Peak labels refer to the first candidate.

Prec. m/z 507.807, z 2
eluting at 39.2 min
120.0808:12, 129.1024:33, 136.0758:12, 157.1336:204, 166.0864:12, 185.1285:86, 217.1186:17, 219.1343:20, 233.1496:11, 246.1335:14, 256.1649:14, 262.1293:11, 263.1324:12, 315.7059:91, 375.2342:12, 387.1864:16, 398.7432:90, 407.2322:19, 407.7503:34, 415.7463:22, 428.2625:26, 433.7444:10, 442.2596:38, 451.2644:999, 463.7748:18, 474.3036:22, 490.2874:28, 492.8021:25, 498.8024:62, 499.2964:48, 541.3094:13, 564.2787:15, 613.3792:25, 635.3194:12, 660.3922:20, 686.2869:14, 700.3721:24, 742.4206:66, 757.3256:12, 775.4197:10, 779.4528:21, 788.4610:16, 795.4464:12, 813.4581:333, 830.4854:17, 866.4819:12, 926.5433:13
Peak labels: 219.1343 is y2+; 375.2342 is y3+; 474.3036 is y4+; 315.7059 is y5++; 830.4854 is y7+; 415.7463 is y7++; 185.1285 is b2+; 256.1649 is b3+; 541.3094 is b5+; 398.7432 is b7++; 442.2596 is b8++; 613.3792 is y5-NH3+; 742.4206 is y6-NH3+; 813.4581 is y7-NH3+; 407.2322 is y7-NH3++; 926.5433 is y8-NH3+; 463.7748 is y8-NH3++; 779.4528 is b7-NH3+; 866.4819 is b8-NH3+; 433.7444 is b8-NH3++; 157.1336 is a2+; 498.8024 is precursor-H2O++; 499.2964 is precursor-NH3++
Peptide: AIAERVRSL
Match confidence: firm, 99%
Mods: none
Theoretical neutral mass: 1013.5982 Da
Explained intensity: 47%
Backbone bonds with an ion: 7 of 8
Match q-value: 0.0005
Protein match: Laminin subunit beta-2 (LAMB2, P55268)
Taxon: Homo sapiens
Order not fixed by the main ion series: A1-I2

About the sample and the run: Biological source: Homo sapiens. Sample conditions: extract: HLA-I bound peptides (immunoprecipitation). Keep in mind that nobody digested this sample with a protease before measuring it. Mass spectrometer: Orbitrap Fusion Lumos. Fragmentation method: HCD.